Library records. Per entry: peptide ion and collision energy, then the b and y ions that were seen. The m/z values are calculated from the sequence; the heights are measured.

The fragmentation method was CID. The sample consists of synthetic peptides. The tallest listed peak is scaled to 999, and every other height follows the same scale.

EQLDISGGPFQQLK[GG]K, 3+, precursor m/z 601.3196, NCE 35
• 258.108[20] [b(2)]
• 315.700[20] [y(4)²⁺]
• 371.193[40] [b(3)]
• 379.730[20] [y(5)²⁺]
• 389.251[80] [y(2)]
• 453.264[10] [y(6)²⁺]
• 502.335[320] [y(3)]
• 530.301[240] [y(8)²⁺]
• 558.812[390] [y(9)²⁺]
• 630.393[80] [y(4)]
• 658.870[579] [y(11)²⁺]
• 716.383[999] [y(12)²⁺]
• 758.452[50] [y(5)]
• 772.925[719] [y(13)²⁺]
• 828.423[20] [b(14)²⁺]
• 905.520[10] [y(6)]
• 1059.595[10] [y(8)]

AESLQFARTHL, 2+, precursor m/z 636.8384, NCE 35
• 201.087[65] [b(2)]
• 269.161[91] [y(2)]
• 288.119[104] [b(3)]
• 370.208[91] [y(3)]
• 372.711[39] [y(6)²⁺]
• 401.203[65] [b(4)]
• 436.741[78] [y(7)²⁺]
• 493.283[156] [y(8)²⁺]
• 502.762[13] [b(9)²⁺]
• 526.310[285] [y(4)]
• 529.262[78] [b(5)]
• 536.799[830] [y(9)²⁺]
• 571.291[999] [b(10)²⁺]
• 597.347[428] [y(5)]
• 601.320[78] [y(10)²⁺]
• 676.330[52] [b(6)]
• 744.415[700] [y(6)]
• 747.367[39] [b(7)]
• 872.474[480] [y(7)]
• 903.468[260] [b(8)]
• 985.558[52] [y(8)]
• 1004.516[298] [b(9)]
• 1072.590[117] [y(9)]
• 1141.575[26] [b(10)]

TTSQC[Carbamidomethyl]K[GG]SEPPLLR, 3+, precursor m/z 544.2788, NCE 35
• 175.119[30] [y(1)]
• 203.103[70] [b(2)]
• 249.674[30] [y(4)²⁺]
• 288.203[20] [y(2)]
• 298.200[589] [y(5)²⁺]
• 401.287[50] [y(3)]
• 406.237[20] [y(7)²⁺]
• 410.685[40] [b(6)²⁺]
• 418.193[40] [b(4)]
• 454.201[40] [b(7)²⁺]
• 498.340[220] [y(4)]
• 518.722[340] [b(8)²⁺]
• 527.306[60] [y(8)²⁺]
• 567.248[60] [b(9)²⁺]
• 578.224[40] [b(5)]
• 595.393[999] [y(5)]
• 607.322[40] [y(9)²⁺]
• 615.775[10] [b(10)²⁺]
• 671.351[30] [y(10)²⁺]
• 672.317[20] [b(11)²⁺]
• 714.867[460] [y(11)²⁺]
• 724.435[70] [y(6)]
• 728.859[10] [b(12)²⁺]
• 765.391[90] [y(12)²⁺]
• 811.467[80] [y(7)]
• 820.362[30] [b(6)]
• 907.394[10] [b(7)]
• 1036.436[120] [b(8)]

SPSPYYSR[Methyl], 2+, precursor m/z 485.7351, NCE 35
• 185.092[250] [b(2)]
• 272.124[140] [b(3)]
• 276.167[40] [y(2)]
• 301.650[50] [y(4)²⁺]
• 350.177[200] [y(5)²⁺]
• 369.177[10] [b(4)]
• 393.693[999] [y(6)²⁺]
• 439.230[130] [y(3)]
• 442.219[170] [y(7)²⁺]
• 602.293[150] [y(4)]
• 695.304[10] [b(6)]
• 699.346[779] [y(5)]
• 782.336[10] [b(7)]
• 786.378[310] [y(6)]